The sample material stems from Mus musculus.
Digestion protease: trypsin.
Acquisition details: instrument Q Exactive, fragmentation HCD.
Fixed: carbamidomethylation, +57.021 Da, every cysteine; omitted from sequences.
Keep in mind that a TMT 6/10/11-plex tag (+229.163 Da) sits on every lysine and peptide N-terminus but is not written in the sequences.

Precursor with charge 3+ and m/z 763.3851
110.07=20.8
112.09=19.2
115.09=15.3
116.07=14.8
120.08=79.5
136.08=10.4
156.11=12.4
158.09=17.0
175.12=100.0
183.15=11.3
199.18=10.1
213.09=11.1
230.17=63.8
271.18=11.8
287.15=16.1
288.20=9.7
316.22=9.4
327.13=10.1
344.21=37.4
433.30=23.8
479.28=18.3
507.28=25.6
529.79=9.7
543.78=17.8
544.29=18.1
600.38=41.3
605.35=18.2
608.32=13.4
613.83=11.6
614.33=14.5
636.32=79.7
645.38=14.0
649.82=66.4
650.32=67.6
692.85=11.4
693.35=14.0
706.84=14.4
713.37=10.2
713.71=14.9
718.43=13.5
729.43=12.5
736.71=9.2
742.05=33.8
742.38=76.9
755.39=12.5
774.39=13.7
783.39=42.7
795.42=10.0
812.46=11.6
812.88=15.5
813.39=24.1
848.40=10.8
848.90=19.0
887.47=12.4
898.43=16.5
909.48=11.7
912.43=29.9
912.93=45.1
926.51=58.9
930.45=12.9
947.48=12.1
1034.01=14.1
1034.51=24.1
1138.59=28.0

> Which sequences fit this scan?
NYEFFRPDNM[+15.9949]EAQLIR, probability 99%

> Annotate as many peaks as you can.
175.12: y1 | 288.20: y2 | 600.38: y5 | 729.43: y6 | 344.21: b1 | 507.28: b2 | 636.32: b3 | 783.39: b4 | 930.45: b5 | 543.78: b6^2 | 649.82: b8^2 | 706.84: b9^2 | 158.09: y1-NH3 | 271.18: y2-NH3 | 812.46: y7-CH4SO | 926.51: y8-CH4SO | 1138.59: y10-CH4SO | 316.22: a1 | 479.28: a2 | 608.32: a3 | 755.39: a4 | 742.05: prec-CH4SO^3 | 213.09: int. PD | 327.13: int. PDN | 112.09: Imm-R-NH3 | 120.08: Imm-F | 136.08: Imm-Y | 230.17: whole tag | 544.29: b6^2+i | 650.32: b8^2+i | 742.38: prec-CH4SO^3+i

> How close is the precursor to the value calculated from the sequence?
m/z (calc) = 763.3826; error = +3.3 ppm.

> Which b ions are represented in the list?
b1, b2, b3, b4, b5, b6, b8 and b9.

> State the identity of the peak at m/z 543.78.
For m/z 543.78, the assignment is b6^2: the first 6 residues (NYEFFR), charge 2+.